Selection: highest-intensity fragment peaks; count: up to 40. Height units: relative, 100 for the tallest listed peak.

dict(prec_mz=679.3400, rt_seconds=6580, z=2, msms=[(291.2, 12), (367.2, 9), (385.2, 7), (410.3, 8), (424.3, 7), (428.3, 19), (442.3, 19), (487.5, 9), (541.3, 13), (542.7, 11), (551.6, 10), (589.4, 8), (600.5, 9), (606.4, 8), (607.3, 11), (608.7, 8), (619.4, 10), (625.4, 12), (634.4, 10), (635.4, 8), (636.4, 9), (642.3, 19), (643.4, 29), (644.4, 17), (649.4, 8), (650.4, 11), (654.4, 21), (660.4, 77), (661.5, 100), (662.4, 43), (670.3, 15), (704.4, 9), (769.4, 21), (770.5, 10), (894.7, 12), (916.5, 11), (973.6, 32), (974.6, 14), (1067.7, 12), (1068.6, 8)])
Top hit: [+27.9949]-INEGFDLLHSGK
Reliability: high
Theoretical neutral mass: 1356.6674 Da
Mass error: -1.4 ppm
Cleavages seen: 8 of 11
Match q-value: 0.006
Measured neutral mass: 1356.665 Da
Order taken from the database: I1-E3, S10-G11
Fragment assignments: y3 = 291.2, y4 = 428.3, y5 = 541.3, y6 = 654.4, y7 = 769.4, y8 = 916.5, y9 = 973.6, y9²⁺ = 487.5, b3 = 385.2, b4 = 442.3, b5 = 589.4, b6 = 704.4, b9 = 1067.7, b11²⁺ = 606.4, y4-H2O = 410.3, y6-H2O = 636.4, b3-H2O = 367.2, b4-H2O = 424.3, parent-H2O²⁺ = 670.3, y7 M+1 = 770.5, y9 M+1 = 974.6, b9 M+1 = 1068.6

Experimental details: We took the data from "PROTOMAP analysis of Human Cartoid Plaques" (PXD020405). Organism of origin: Homo sapiens. Sample conditions: material: carotid atherosclerotic plaque tissue; clinical group: carotid atherosclerosis; method: SDS-PAGE in-gel tryptic digest, label-free LC-MS/MS; fraction: gel band 13. Proteins were proteolysed with trypsin. How were the ions fragmented? By CID. The fragment scans are low resolution (about ±0.5 m/z).